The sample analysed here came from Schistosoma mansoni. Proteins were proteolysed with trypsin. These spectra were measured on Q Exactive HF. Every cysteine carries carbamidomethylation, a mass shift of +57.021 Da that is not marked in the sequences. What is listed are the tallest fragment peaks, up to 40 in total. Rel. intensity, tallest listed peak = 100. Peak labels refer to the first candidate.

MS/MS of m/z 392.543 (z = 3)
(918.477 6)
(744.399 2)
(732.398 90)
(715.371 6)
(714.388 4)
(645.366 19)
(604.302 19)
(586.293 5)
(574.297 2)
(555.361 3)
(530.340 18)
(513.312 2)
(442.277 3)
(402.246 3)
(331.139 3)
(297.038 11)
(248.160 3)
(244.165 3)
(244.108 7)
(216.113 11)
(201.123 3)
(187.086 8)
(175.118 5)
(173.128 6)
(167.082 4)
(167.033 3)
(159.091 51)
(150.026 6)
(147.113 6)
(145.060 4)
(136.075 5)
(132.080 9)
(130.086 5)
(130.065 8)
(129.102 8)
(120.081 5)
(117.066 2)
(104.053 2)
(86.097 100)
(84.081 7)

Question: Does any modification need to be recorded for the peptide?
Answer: The answer is no.

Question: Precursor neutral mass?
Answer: Applying (m/z − 1.00728) × 3 yields 1174.607 Da.

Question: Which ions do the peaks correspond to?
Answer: 147.113 = y1, 530.340 = y4, 645.366 = y5, 732.398 = y6, 918.477 = y7, 201.123 = b2, 129.102 = y1-H2O, 130.086 = y1-NH3, 513.312 = y4-NH3, 714.388 = y6-H2O, 715.371 = y6-NH3, 173.128 = a2, 117.066 = int SG-CO, 145.060 = int SG, 216.113 = int GW-CO, 244.108 = int GW, 331.139 = int SGW, 84.081 = imm K-NH3, 86.097 = imm L/I, 159.091 = imm W

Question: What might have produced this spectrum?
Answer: ISGWSDNLRK
Probability: 99%

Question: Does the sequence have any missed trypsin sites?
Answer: Number missed: 1, directly after R9.

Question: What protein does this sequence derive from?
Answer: Ornithine aminotransferase (A0A3Q0KBD1), residues 16 to 25 (shared; other genes: 1).